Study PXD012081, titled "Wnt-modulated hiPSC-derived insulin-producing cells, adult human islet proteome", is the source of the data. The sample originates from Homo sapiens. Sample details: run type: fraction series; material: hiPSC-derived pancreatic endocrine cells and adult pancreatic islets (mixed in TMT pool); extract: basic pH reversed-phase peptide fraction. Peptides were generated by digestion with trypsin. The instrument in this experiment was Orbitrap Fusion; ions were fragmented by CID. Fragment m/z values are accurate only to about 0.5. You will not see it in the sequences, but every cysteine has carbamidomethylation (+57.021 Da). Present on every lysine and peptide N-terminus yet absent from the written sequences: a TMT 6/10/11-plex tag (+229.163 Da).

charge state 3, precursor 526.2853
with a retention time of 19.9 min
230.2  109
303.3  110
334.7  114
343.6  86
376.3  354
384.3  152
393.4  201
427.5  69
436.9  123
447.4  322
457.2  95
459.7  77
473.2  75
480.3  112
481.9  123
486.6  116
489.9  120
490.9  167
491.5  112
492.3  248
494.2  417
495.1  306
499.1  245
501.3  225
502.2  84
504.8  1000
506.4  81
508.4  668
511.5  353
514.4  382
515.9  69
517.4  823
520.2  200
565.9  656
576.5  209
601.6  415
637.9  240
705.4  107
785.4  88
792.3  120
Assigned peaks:
- 376.3: y1
- 384.3: b5-18^2+
- 393.4: b5^2+
- 436.9: b6^2+
- 447.4: y2
- 492.3: b7-18^2+
- 501.3: b7^2+
- 514.4: b2
- 565.9: b8^2+
- 576.5: y3
- 601.6: b9^2+
- 705.4: y4
- 785.4: b5
- 792.3: y5
Leading candidate: HM(ox)ATVSEEAK
Match confidence: almost certain, 99%
Runners-up: none
Modifications: oxidation on M2 | Monoisotopic mass: 1575.8332 Da | Explained intensity: 38% | Bond coverage: 6 of 9 | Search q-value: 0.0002 | Observed mass: 1575.834 Da